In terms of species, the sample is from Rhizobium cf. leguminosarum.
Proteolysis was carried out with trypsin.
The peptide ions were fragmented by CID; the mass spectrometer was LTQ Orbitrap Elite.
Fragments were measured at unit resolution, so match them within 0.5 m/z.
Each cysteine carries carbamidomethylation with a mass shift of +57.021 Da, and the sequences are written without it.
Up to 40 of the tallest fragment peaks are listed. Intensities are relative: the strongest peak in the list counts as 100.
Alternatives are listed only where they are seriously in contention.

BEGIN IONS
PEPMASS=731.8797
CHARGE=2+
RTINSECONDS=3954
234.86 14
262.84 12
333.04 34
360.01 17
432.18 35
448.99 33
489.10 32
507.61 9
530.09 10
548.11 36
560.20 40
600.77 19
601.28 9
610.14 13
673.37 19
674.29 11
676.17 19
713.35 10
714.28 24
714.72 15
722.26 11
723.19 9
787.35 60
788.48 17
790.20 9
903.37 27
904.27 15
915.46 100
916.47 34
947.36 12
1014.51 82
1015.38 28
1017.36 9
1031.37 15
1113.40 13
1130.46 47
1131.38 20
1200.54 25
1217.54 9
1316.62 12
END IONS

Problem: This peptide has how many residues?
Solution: It contains 13 residues.

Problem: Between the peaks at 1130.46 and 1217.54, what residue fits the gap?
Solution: The step is 87.08; serine (S) has residue mass 87.03 and matches it.

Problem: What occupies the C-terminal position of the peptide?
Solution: Lysine, symbol K.

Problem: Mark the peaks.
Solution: y3 +SVK = 333.04; y4 +V = 432.18; y5 +Q = 560.20; y6 +L = 673.37; y7 +N = 787.35; y8 +Q = 915.46; y9 +V = 1014.51; y9++ = 507.61; y11 +GE = 1200.54; y11++ = 600.77; b4 = 448.99; b5 +V = 548.11; b6 +Q = 676.17; b7 +N = 790.20; b8 +L = 903.37; b9 +Q = 1031.37; b10 +V = 1130.46; b11 +S = 1217.54; b12 +V = 1316.62; b5-H2O = 530.09; b10-NH3 = 1113.40; a2 = 234.86; y7 M+1 = 788.48; b8 M+1 = 904.27; y8 M+1 = 916.47; y9 M+1 = 1015.38; b10 M+1 = 1131.38

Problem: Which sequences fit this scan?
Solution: DFGEVQNLQVSVK
Probability correct: 99%

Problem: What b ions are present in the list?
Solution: b4, b5, b6, b7, b8, b9, b10, b11 and b12.

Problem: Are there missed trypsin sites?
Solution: No, none.